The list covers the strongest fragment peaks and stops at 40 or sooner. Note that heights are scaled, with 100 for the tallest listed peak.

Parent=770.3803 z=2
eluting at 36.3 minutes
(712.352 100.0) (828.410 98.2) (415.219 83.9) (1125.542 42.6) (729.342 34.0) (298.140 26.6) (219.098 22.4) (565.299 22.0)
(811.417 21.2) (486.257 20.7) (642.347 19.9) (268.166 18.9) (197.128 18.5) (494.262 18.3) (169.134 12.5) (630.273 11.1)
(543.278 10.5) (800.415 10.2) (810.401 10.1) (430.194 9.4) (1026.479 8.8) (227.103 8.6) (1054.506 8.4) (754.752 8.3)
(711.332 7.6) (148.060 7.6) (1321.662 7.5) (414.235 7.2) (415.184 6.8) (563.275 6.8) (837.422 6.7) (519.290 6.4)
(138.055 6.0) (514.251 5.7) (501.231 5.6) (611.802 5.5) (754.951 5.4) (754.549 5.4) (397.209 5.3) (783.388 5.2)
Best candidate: DAKDAEVVPEAPVAE
Confidence: 0.99
Precursor mass error: -0.2 ppm
Explained intensity: 87%
Backbone bonds with an ion: 10 of 14
Protein's organism: Physcomitrium patens
Residues the ladder does not order: D1-D4, P9-E10
Explained peaks:
148.060	y(1)
219.098	y(2)
415.219	y(4)
486.257	y(5)
712.352	y(7)
811.417	y(8)
430.194	b(4)
501.231	b(5)
630.273	b(6)
729.342	b(7)
828.410	b(8)
1054.506	b(10)
1125.542	b(11)
563.275	b(11)^2+
611.802	b(12)^2+
1321.662	b(13)
397.209	y(4)-H2O
298.140	b(3)-NH3
711.332	b(7)-H2O
810.401	b(8)-H2O
800.415	a(8)
169.134	internal VP-CO
197.128	internal VP
227.103	internal PE
268.166	internal APV
415.184	internal DAEV
494.262	internal PEAPV
565.299	internal PEAPVA

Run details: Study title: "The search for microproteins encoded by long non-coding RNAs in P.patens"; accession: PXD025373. The sample was prepared from Physcomitrium patens. No protease was added before measurement. Setup: Q Exactive HF, HCD.